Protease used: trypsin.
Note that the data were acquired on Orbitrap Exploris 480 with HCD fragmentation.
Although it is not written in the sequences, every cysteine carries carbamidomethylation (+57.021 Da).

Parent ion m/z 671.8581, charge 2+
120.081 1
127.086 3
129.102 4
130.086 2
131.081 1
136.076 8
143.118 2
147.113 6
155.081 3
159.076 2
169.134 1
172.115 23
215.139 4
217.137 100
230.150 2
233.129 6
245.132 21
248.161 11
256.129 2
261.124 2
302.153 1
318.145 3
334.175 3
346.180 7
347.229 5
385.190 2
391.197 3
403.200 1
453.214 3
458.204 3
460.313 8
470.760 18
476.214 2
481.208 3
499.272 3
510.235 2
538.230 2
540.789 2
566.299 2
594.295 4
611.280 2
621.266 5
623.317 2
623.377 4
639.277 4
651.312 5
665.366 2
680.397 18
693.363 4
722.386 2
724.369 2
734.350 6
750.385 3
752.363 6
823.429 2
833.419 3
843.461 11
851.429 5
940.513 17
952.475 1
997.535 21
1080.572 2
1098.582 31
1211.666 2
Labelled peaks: [(147.113, "y1 +K"), (248.161, "y2 +T"), (347.229, "y3 +V"), (460.313, "y4 +L"), (623.377, "y5 +Y"), (680.397, "y6 +G"), (843.461, "y7 +Y"), (940.513, "y8 +P"), (470.760, "y8²⁺"), (997.535, "y9 +G"), (499.272, "y9²⁺"), (1098.582, "y10 +T"), (1211.666, "y11 +I"), (245.132, "b2 +MI"), (346.180, "b3 +T"), (403.200, "b4 +G"), (129.102, "y1-H2O"), (130.086, "y1-NH3"), (230.150, "y2-H2O"), (1080.572, "y10-H2O"), (540.789, "y10-H2O²⁺"), (385.190, "b4-H2O"), (217.137, "a2"), (127.086, "internal GP-CO"), (131.081, "internal TG-CO"), (155.081, "internal GP"), (159.076, "internal TG"), (215.139, "internal IT"), (233.129, "internal PY-CO"), (256.129, "internal TGP"), (261.124, "internal PY"), (318.145, "internal GPY"), (334.175, "internal GYL"), (481.208, "internal PYGY"), (594.295, "internal PYGYL"), (693.363, "internal PYGYLV"), (136.076, "Y immonium")]
Matches:
1. MITGPYGYLVTK (0.99)
PTMs: none
Mass error: +1.0 ppm
Explained intensity: 79%
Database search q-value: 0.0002